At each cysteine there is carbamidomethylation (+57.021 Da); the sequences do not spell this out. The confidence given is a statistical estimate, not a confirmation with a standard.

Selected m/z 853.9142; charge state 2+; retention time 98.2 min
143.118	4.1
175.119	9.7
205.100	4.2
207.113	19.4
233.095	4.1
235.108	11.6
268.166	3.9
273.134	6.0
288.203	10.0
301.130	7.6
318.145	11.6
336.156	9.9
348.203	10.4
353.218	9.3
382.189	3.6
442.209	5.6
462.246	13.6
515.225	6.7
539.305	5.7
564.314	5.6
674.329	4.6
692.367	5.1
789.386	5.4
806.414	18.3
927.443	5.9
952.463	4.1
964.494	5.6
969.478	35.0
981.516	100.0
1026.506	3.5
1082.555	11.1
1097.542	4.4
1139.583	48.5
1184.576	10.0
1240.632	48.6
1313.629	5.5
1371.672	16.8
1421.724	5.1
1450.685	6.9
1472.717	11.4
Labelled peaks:
m/z 175.119: y1
m/z 288.203: y2
m/z 564.314: y4
m/z 692.367: y5
m/z 806.414: y6
m/z 969.478: y7
m/z 1082.555: y8
m/z 1139.583: y9
m/z 1240.632: y10
m/z 1371.672: y11
m/z 1472.717: y12
m/z 235.108: b2
m/z 336.156: b3
m/z 789.386: y6-NH3
m/z 318.145: b3-H2O
m/z 207.113: a2
m/z 205.100: int. TM-CO
m/z 233.095: int. TM
Match: SFTMTGLYNQFELR
Match probability: 0.99
PTMs: none; Elemental formula: C77H115N19O23S; Mass error: +0.3 ppm; Explained intensity: 55%; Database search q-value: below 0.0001; Source protein: Kinesin motor domain-containing protein (g.34699, A0A1B6G7M4); Order taken from the database: S1-F2, F11-E12

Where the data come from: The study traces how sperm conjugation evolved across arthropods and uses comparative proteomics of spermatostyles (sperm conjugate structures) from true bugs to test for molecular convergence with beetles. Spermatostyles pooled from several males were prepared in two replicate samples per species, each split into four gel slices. The peptides result from digestion with trypsin. Data were collected on Orbitrap Fusion Lumos.